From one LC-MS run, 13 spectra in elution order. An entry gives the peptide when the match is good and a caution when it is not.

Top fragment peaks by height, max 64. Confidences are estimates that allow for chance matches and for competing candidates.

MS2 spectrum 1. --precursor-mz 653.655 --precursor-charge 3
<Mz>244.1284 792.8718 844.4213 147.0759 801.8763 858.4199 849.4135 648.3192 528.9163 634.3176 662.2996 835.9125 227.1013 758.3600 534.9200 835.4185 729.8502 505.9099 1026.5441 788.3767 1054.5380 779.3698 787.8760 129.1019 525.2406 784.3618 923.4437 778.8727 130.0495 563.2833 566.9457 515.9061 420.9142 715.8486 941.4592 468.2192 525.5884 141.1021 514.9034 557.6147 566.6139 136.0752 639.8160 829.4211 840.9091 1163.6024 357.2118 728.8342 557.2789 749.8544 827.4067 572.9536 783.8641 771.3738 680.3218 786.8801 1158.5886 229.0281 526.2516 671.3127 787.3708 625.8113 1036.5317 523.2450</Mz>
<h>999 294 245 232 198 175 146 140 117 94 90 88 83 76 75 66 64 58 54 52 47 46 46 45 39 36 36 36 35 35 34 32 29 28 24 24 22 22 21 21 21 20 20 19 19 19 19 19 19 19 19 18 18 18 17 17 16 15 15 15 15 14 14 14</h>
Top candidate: GKDSHHPARTAHYGSLPQ, probability 0.45; else KDSH[Carbamidomethyl]HPARTAHYGSLPQ, probability 0.15; else KDSHH[Carbamidomethyl]PARTAHYGSLPQ, probability 0.15; else KD[Carbamidomethyl]SHHPARTAHYGSLPQ, probability 0.10
Explained peaks, taking the likeliest candidate: y1 147.0759, y2 244.1284, y3 357.2118, b5 525.2406, b6 662.2996, b12²⁺ 648.3192, b13²⁺ 729.8502, b14²⁺ 758.3600, b15²⁺ 801.8763, b16²⁺ 858.4199, y1-NH3 130.0495, y2-NH3 227.1013, y7-NH3 784.3618, b14-NH3²⁺ 749.8544, b15-H2O²⁺ 792.8718, b16-H2O²⁺ 849.4135, int KDSH 468.2192, imm Y 136.0752

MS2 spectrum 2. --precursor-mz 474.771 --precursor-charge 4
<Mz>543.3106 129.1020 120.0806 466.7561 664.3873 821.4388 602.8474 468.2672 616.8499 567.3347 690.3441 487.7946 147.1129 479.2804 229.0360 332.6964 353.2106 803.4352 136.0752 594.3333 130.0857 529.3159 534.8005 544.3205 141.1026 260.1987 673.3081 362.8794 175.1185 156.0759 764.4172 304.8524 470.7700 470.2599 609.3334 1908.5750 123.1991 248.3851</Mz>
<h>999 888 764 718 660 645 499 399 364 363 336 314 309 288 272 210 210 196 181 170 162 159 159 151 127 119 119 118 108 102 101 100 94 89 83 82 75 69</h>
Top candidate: KTRSSRAGLQFPVGRVH, probability 0.90
Explained peaks: y1 156.0759, y4 468.2672, y5 567.3347, y6 664.3873, y6²⁺ 332.6964, y8²⁺ 470.2599, b9²⁺ 479.2804, b10²⁺ 543.3106, b11²⁺ 616.8499, b9-NH3²⁺ 470.7700, b10-NH3²⁺ 534.8005, imm F 120.0806

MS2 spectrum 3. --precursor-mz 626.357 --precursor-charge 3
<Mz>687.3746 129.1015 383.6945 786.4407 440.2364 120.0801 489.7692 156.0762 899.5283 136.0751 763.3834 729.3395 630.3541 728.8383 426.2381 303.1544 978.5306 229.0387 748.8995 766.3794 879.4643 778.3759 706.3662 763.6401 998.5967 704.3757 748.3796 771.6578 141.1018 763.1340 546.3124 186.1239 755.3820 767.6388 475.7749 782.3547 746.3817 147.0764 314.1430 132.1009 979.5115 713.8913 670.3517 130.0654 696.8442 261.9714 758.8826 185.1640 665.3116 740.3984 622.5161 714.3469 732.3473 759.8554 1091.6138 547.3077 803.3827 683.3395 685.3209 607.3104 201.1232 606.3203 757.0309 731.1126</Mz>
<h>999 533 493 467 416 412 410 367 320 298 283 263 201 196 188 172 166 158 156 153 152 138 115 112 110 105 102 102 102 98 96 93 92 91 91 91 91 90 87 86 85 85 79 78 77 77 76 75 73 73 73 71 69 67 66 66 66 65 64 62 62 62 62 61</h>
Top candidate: KSQIH[Carbamidomethyl]DIVLVGGSTRIP, probability 0.20; else KSQIHD[Carbamidomethyl]IVLVGGSTRIP, probability 0.10
These differ only in where the modification sits.
Explained peaks, taking the likeliest candidate: y6 630.3541, y7 687.3746, y8 786.4407, y9 899.5283, y10 998.5967, b6 766.3794, b6²⁺ 383.6945, b7 879.4643, b7²⁺ 440.2364, b8 978.5306, b8²⁺ 489.7692, b9 1091.6138, b9²⁺ 546.3124, y7-NH3 670.3517

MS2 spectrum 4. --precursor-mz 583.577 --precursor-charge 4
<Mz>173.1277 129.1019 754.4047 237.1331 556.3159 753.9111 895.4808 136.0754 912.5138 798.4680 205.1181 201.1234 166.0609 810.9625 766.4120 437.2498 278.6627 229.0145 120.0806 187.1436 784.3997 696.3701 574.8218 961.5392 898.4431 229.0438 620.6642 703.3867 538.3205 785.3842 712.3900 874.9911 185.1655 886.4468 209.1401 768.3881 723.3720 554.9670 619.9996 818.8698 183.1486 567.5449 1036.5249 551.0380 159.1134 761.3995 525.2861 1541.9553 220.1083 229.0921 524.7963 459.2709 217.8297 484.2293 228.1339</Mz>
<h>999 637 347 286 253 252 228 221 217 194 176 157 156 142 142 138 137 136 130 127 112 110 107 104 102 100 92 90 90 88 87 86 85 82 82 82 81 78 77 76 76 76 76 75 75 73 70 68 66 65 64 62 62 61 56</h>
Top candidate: KVLN[Deamidated]QQLTNHIRDTLPGLRN, probability 0.50; else KVLNQ[Deamidated]QLTNHIRDTLPGLRN, probability 0.20; else KVLNQQ[Deamidated]LTNHIRDTLPGLRN, probability 0.15
These differ only in where the modification sits.
Explained peaks, taking the likeliest candidate: y4 459.2709, y5 556.3159, y5²⁺ 278.6627, y12²⁺ 703.3867, y13²⁺ 753.9111, b6 712.3900, b14³⁺ 554.9670

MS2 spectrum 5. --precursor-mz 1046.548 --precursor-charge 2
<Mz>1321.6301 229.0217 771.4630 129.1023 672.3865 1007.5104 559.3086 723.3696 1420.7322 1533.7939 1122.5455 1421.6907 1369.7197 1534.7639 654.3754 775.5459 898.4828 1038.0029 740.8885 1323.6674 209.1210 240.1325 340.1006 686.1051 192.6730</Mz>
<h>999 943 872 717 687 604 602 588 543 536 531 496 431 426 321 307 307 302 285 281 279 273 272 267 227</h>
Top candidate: KETTVLVAQN[Deamidated]GNIKIGQDY, probability 0.90
Explained peaks: y6 723.3696, y9 1007.5104, y10 1122.5455, y12 1321.6301, y13 1420.7322, y14 1533.7939, b5 559.3086, b6 672.3865, b7 771.4630, b13 1369.7197, b17²⁺ 898.4828, b2-H2O 240.1325, b6-H2O 654.3754

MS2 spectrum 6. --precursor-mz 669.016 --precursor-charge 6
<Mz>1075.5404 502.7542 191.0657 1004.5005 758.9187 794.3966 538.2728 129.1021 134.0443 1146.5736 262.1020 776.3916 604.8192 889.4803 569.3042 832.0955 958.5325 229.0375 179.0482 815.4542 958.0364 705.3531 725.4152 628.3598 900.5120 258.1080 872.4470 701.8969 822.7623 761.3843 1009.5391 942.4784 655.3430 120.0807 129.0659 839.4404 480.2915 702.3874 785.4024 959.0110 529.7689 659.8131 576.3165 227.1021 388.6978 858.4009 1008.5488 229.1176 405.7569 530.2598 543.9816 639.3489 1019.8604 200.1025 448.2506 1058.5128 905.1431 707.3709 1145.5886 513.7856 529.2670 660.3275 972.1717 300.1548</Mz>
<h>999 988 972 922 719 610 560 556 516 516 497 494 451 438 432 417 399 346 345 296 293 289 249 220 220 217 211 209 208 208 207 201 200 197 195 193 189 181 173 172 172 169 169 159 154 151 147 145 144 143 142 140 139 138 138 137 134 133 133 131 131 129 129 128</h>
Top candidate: KKIEPELDGSAQVTSHDASTN[Deamidated]GLINFIKQQREARVQ, probability 0.85
Explained peaks: y10²⁺ 628.3598, y11²⁺ 701.8969, y12²⁺ 758.9187, y13²⁺ 815.4542, y13³⁺ 543.9816, y15²⁺ 900.5120, y16²⁺ 958.0364, y17²⁺ 1008.5488, y24³⁺ 905.1431, b2²⁺ 129.1021, b6 725.4152, y1-H2O 129.0659, y2-NH3 229.1176, imm F 120.0807, y16²⁺ iso1 958.5325

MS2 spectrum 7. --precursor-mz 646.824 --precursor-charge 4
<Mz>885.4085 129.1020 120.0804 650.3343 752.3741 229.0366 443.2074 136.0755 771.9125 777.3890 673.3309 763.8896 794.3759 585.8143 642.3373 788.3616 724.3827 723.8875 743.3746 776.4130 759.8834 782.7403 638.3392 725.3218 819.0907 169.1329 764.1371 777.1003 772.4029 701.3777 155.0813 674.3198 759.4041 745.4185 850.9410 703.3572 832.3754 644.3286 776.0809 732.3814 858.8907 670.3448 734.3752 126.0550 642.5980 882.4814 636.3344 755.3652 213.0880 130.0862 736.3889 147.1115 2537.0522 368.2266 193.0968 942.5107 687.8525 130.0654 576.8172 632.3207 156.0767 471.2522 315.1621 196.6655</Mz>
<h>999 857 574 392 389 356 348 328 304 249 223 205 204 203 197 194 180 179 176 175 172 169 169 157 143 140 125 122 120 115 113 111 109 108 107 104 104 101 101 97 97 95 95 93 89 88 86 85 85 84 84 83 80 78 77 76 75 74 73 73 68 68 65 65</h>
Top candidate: KAN[Deamidated]SVRNAVTQEFGPVPDTARYY, probability 0.65; else KANSVRN[Deamidated]AVTQEFGPVPDTARYY, probability 0.20
These differ only in where the modification sits.
Explained peaks, taking the likeliest candidate: y5 673.3309, y6 788.3616, y7 885.4085, y7²⁺ 443.2074, b3 315.1621, b11²⁺ 585.8143, b12²⁺ 650.3343, b14²⁺ 752.3741, b11-H2O²⁺ 576.8172, b14-H2O²⁺ 743.3746, imm F 120.0804, imm Y 136.0755

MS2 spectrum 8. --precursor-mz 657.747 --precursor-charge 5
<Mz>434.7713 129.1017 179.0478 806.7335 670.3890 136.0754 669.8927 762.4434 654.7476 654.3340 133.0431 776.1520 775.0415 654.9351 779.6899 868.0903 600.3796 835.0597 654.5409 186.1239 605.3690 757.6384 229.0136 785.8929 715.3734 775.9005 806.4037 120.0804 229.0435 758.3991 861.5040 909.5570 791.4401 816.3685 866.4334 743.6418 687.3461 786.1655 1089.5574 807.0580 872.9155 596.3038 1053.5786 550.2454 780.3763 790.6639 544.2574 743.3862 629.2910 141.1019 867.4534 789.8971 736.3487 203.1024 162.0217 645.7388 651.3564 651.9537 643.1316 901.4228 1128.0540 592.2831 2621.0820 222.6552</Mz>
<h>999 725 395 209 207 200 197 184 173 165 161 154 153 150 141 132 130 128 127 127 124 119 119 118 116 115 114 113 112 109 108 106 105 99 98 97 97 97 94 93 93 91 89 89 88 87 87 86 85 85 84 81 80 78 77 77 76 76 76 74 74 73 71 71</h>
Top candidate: KEDAANNYARGH[Carbamidomethyl]YTIGKEIIDPVLDRIR, probability 0.25; else KEDAANNYARGHYTIGK[Carbamidomethyl]EIIDPVLDRIR, probability 0.05
These differ only in where the modification sits.
Explained peaks, taking the likeliest candidate: y3²⁺ 222.6552, y7²⁺ 434.7713, y10²⁺ 605.3690, y11²⁺ 669.8927, y13²⁺ 762.4434, b6 629.2910, b14³⁺ 550.2454, b21³⁺ 806.4037, b14-NH3²⁺ 816.3685, b15-NH3²⁺ 872.9155, b16-NH3²⁺ 901.4228, precursor-NH3⁵⁺ 654.3340, imm Y 136.0754, precursor-NH3⁵⁺ iso1 654.5409, precursor-NH3⁵⁺ iso2 654.7476, y11²⁺ iso1 670.3890, b21³⁺ iso1 806.7335

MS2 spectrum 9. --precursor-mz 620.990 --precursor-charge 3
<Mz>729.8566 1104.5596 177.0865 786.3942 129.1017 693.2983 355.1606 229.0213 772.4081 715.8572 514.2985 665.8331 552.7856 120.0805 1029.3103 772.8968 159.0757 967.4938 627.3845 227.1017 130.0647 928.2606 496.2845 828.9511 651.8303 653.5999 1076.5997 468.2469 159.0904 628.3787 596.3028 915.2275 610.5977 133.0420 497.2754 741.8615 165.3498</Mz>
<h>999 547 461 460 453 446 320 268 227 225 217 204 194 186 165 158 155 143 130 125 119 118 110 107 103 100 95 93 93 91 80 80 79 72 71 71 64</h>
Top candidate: TGTYRQLFHPEQLITG, probability 0.90
Explained peaks: y2 177.0865, b2 159.0757, b8 967.4938, b9 1104.5596, b9²⁺ 552.7856, b11²⁺ 665.8331, b12²⁺ 729.8566, b13²⁺ 786.3942, int PE 227.1017, int PEQ 355.1606, int PEQL 468.2469, imm F 120.0805

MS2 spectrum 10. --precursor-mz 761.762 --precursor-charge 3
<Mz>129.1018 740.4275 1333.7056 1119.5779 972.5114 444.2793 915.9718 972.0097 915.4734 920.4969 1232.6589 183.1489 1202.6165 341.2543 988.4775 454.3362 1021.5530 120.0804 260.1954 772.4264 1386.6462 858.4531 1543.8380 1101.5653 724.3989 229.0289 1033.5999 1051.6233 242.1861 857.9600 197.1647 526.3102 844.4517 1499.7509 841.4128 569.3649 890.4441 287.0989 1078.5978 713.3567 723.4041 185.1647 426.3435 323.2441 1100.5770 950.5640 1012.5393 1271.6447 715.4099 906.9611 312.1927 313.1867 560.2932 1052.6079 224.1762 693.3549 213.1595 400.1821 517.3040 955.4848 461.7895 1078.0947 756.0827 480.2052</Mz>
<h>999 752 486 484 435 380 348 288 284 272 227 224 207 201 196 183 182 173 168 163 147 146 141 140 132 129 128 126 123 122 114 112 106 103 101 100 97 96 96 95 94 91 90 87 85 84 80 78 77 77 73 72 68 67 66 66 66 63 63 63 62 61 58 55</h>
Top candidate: KLVIN[Deamidated]GNPITIFQERDPSKI, probability 0.98
Explained peaks: y2 260.1954, y4 444.2793, y6 715.4099, y7 844.4517, y8 972.5114, y9 1119.5779, y9²⁺ 560.2932, y10 1232.6589, y11 1333.7056, y13 1543.8380, y13²⁺ 772.4264, y15²⁺ 857.9600, y16²⁺ 915.4734, y17²⁺ 972.0097, y18²⁺ 1021.5530, y19²⁺ 1078.0947, b2 242.1861, b3 341.2543, b4 454.3362, b5 569.3649, b7 740.4275, b9 950.5640, b10 1051.6233, b10²⁺ 526.3102, b16²⁺ 920.4969, b18²⁺ 1012.5393, y8-NH3 955.4848, y9-H2O 1101.5653, y16-NH3²⁺ 906.9611, b2-H2O 224.1762, b3-H2O 323.2441, b7-NH3 723.4041, b10-H2O 1033.5999, b10-H2O²⁺ 517.3040, a4 426.3435, precursor-NH3³⁺ 756.0827, int LV-CO 185.1647, int LV 213.1595, int N[Deamidated]GN 287.0989, int PIT 312.1927, int PSK 313.1867, int IN[Deamidated]GN 400.1821, imm F 120.0804, y16²⁺ iso1 915.9718, y19²⁺ iso1 1078.5978

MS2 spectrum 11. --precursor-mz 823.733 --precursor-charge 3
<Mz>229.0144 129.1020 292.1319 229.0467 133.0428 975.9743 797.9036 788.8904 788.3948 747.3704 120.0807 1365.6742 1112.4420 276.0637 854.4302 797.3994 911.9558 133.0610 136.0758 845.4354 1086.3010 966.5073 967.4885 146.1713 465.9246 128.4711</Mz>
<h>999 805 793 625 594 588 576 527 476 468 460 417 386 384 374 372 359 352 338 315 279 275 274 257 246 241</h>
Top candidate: KEEN[Deamidated]VGLHQTLDQTLNELNC[Carbamidomethyl]I, probability 0.55; else KEENVGLHQ[Deamidated]TLDQTLNELNC[Carbamidomethyl]I, probability 0.20
These differ only in where the modification sits.
Explained peaks, taking the likeliest candidate: y2 292.1319, b12 1365.6742, b13²⁺ 747.3704, b14²⁺ 797.9036, b15²⁺ 854.4302, b17²⁺ 975.9743, b14-H2O²⁺ 788.8904, b15-H2O²⁺ 845.4354, imm C(cam) 133.0428

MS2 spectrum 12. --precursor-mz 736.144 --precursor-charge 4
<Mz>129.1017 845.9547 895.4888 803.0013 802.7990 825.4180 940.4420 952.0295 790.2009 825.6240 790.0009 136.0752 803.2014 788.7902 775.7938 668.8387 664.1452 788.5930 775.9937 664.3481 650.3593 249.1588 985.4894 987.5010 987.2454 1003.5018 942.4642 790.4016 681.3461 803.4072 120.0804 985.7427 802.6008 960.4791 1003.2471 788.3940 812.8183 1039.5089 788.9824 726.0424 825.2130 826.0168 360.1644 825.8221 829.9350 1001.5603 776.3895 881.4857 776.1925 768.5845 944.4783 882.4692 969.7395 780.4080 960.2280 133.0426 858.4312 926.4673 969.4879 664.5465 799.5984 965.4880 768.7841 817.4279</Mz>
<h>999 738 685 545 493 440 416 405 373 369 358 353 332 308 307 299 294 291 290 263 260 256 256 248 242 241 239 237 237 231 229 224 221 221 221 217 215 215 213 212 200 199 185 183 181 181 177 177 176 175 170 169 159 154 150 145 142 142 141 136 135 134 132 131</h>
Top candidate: KLH[Carbamidomethyl]VDPENFRLLGNVLVC[Carbamidomethyl]VLAHHFG, probability 0.25; else KLHVD[Carbamidomethyl]PENFRLLGNVLVC[Carbamidomethyl]VLAHHFG, probability 0.10
These differ only in where the modification sits.
Explained peaks, taking the likeliest candidate: y3 360.1644, y6 681.3461, y7 780.4080, y8 940.4420, y9 1039.5089, b5 650.3593, b14²⁺ 845.9547, b15²⁺ 895.4888, b16²⁺ 952.0295, b17²⁺ 1001.5603, b7-H2O 858.4312, imm F 120.0804, imm C(cam) 133.0426

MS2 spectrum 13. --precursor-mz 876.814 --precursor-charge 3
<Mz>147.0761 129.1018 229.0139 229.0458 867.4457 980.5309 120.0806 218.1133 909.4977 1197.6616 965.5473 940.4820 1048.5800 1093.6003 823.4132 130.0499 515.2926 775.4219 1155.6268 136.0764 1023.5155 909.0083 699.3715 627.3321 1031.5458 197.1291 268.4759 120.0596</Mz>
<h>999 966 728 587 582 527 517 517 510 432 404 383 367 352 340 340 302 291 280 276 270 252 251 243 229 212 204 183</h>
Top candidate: RWLPAGDALLQMITIHLPSPVTAQ, probability 0.90
Explained peaks: y1 147.0761, y2 218.1133, y5 515.2926, y7 699.3715, b8 867.4457, b9 980.5309, b10 1093.6003, b16²⁺ 909.0083, b17²⁺ 965.5473, b21²⁺ 1155.6268, y1-NH3 130.0499, b14-NH3²⁺ 775.4219, b19-H2O²⁺ 1048.5800, b22-NH3²⁺ 1197.6616, int PV 197.1291

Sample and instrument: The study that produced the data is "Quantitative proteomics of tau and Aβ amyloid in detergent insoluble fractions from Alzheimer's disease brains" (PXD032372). The sample was prepared from Homo sapiens. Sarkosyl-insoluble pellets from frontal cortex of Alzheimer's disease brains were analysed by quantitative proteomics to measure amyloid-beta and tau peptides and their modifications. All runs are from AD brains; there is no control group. Sample conditions: material: frontal cortex; clinical group: Alzheimer's disease. The sample was digested using Lys-N. MS/MS on Orbitrap Eclipse, fragmentation by HCD.